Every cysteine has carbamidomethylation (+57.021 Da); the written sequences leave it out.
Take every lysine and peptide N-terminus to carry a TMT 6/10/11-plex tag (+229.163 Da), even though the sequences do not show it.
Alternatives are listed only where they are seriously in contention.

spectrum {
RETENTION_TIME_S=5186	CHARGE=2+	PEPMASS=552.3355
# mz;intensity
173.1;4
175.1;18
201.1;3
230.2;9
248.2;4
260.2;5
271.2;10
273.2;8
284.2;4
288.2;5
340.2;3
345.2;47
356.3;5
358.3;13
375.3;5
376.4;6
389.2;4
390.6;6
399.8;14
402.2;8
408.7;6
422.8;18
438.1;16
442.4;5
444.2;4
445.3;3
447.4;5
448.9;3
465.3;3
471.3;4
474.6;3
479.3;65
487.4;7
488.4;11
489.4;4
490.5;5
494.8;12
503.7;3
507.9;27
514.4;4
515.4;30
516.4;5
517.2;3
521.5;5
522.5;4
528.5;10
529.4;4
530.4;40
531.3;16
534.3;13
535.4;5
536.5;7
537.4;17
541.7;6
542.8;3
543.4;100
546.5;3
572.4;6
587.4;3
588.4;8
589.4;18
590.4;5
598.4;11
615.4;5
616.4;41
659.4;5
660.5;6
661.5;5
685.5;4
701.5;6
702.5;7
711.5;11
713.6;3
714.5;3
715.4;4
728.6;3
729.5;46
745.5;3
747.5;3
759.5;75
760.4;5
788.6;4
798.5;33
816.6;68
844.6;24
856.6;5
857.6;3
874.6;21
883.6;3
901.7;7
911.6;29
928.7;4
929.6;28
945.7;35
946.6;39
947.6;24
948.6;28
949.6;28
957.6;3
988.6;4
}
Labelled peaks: y1 = 175.1, y2-NH3 = 271.2, y2 = 288.2, b1 = 345.2, y3-NH3 = 358.3, y3 = 375.3, b2 = 402.2, y4-NH3 = 471.3, a3 = 487.4, y4 = 488.4, y4 iso1 = 489.4, b3 = 515.4, b3 iso1 = 516.4, p-H2O(2+) = 543.4, y5-NH3 = 572.4, a4 = 588.4, y5 = 589.4, y5 iso1 = 590.4, b4-H2O = 598.4, b4 = 616.4, y6-NH3 = 685.5, a5 = 701.5, y6 = 702.5, b5-H2O = 711.5, b5 = 729.5, y7 = 759.5, y7 iso1 = 760.4, b6-H2O = 798.5, b6 = 816.6, b7-H2O = 911.6, b7 = 929.6
Rank 1: DGLTLSLR
Confidence: high, 99%
Calculated mass: 1102.6549 Da; Intensity explained: 50%; Bond coverage: 7 of 7; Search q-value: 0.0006; Protein: Centrosomal protein of 152 kDa (CEP152, O94986); Species: Homo sapiens; Measured neutral mass: 1102.656 Da; Order taken from the database: none

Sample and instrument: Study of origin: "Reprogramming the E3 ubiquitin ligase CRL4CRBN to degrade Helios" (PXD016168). Derived from Homo sapiens. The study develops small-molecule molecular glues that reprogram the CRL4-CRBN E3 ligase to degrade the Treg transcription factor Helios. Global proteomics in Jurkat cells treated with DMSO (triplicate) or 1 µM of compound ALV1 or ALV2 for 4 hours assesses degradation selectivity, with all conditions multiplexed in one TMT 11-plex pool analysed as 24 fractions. Experimental condition: run type: fraction series; strain: Jurkat; material: cells; health: T-cell acute lymphoblastic leukemia cell line; time: 4 hours; tmt channels: vehicle (DMSO) x3, ALV1 1 µM, ALV2 1 µM; fraction: 13. Digestion protease: trypsin. Fragmentation was carried out by CID, with Orbitrap Fusion Lumos as the instrument. The fragment scans are low resolution (about ±0.5 m/z).